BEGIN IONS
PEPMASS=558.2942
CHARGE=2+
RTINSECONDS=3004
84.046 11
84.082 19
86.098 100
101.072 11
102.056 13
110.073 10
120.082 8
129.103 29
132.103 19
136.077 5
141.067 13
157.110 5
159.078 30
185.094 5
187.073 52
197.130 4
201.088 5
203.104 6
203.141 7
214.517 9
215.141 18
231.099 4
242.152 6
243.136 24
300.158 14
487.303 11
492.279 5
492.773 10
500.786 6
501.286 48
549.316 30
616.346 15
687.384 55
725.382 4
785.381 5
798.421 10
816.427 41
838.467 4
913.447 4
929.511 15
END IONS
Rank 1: GELEAERQAL
Confidence in the match: 99%
Not ruled out: none
Modifications: none | Theoretical neutral mass: 1114.5619 Da | Error: +10.7 ppm | Bonds covered: 8 of 9 | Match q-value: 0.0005 | Source protein: Protein Daple (CCDC88C, Q9P219) | Residues: 790-799 | Measured neutral mass: 1114.574 Da
Peak identities: 86.098 (imm. L/I) | 687.384 (y6) | 187.073 (b2) | 816.427 (y7) | 159.078 (a2) | 243.136 (internal EL) | 132.103 (y1) | 215.141 (internal EL-CO) | 929.511 (y8) | 616.346 (y5) | 300.158 (b3) | 102.056 (imm. E) | 487.303 (y4) | 84.046 (imm. E-H2O) | 101.072 (imm. Q) | 798.421 (y7-H2O) | 203.141 (y2) | 785.381 (b7) | 201.088 (internal EA) | 913.447 (b8)

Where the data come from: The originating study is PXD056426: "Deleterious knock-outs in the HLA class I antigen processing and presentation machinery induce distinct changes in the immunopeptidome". The sample derives from Homo sapiens. Experimental condition: strain: HAP1; material: cultured cells; extract: HLA class I immunopeptides (W6/32 immunoprecipitation). Digestion: none; peptides measured without protease treatment. Peptides were fragmented with HCD and the spectra were recorded on Q Exactive HF.